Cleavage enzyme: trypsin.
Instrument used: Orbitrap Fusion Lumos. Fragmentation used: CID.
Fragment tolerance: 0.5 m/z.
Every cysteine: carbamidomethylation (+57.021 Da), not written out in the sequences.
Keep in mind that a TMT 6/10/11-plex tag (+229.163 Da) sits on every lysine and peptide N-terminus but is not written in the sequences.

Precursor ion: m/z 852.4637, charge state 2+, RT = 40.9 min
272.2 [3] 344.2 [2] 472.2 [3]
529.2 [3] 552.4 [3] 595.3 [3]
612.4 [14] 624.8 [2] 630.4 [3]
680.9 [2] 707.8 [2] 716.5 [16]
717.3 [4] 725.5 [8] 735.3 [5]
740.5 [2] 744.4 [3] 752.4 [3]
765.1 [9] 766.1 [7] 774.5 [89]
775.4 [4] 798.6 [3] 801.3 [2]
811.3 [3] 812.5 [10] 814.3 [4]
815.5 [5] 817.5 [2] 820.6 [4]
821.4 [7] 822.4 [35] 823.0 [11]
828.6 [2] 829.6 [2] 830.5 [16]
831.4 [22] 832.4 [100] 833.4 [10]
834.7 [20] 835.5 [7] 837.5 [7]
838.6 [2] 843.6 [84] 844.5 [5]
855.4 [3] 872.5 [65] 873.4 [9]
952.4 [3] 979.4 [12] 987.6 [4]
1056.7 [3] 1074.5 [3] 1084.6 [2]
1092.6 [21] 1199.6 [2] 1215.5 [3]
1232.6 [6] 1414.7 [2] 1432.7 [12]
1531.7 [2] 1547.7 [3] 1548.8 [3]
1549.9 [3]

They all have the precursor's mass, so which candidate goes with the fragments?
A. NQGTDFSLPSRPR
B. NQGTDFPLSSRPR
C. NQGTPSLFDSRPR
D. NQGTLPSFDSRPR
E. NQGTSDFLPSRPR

E, which is NQGTSDFLPSRPR. Tally of matched b and y ions: 16 for A, 12 for B, 12 for C, 11 for D and 19 for E.

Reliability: 99%
Annotation:
* 272.2 = y2
* 344.2 = b1
* 472.2 = b2
* 529.2 = b3
* 595.3 = y5-17
* 612.4 = y5
* 630.4 = b4
* 680.9 = y12^2
* 725.5 = y6
* 814.3 = b6-18
* 815.5 = b6-17
* 832.4 = b6
* 833.4 = b6 iso1
* 843.6 = prec-18^2
* 855.4 = y7-17
* 872.5 = y7
* 873.4 = y7 iso1
* 979.4 = b7
* 987.6 = y8
* 1056.7 = y9-18
* 1092.6 = b8
* 1232.6 = y11
* 1414.7 = b11-18
* 1432.7 = b11